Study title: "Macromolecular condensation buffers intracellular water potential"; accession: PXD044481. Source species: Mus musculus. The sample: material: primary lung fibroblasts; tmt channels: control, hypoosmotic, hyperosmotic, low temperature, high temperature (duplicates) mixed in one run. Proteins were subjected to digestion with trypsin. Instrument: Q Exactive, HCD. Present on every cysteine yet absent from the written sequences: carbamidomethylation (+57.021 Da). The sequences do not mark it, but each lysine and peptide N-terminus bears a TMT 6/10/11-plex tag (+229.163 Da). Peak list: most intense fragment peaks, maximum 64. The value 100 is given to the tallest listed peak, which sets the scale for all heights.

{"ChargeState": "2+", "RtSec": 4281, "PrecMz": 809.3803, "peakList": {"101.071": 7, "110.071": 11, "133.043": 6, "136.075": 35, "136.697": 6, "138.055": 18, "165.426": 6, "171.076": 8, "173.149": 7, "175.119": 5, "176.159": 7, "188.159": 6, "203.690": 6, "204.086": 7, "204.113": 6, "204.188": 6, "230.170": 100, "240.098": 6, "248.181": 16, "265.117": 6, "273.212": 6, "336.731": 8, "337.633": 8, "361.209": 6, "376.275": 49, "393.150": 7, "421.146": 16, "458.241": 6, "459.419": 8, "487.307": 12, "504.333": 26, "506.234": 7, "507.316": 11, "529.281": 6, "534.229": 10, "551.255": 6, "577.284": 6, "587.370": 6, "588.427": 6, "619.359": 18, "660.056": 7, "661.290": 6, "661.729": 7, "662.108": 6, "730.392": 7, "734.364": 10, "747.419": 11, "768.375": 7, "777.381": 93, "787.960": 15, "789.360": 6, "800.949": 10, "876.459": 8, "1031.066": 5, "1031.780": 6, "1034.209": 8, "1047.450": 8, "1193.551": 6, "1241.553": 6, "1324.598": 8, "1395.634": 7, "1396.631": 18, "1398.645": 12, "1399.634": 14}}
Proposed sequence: MSEM[+15.9949]EEEMK
Match confidence: good
Close rivals: nothing close
Modifications: oxidation on M4 | Theoretical neutral mass: 1616.7502 Da | Backbone bonds with an ion: 4 of 8 | Measured neutral mass: 1616.746 Da | Residues the ladder does not order: S2-E3, M4-E7
Assigned peaks: {"whole tag": 230.170, "b1": 361.209, "y1": 376.275, "y2": 507.316, "b3": 577.284, "precursor-CH4SO++": 777.381, "b5-CH4SO": 789.360, "b7-CH4SO": 1047.450, "y8-CH4SO": 1193.551}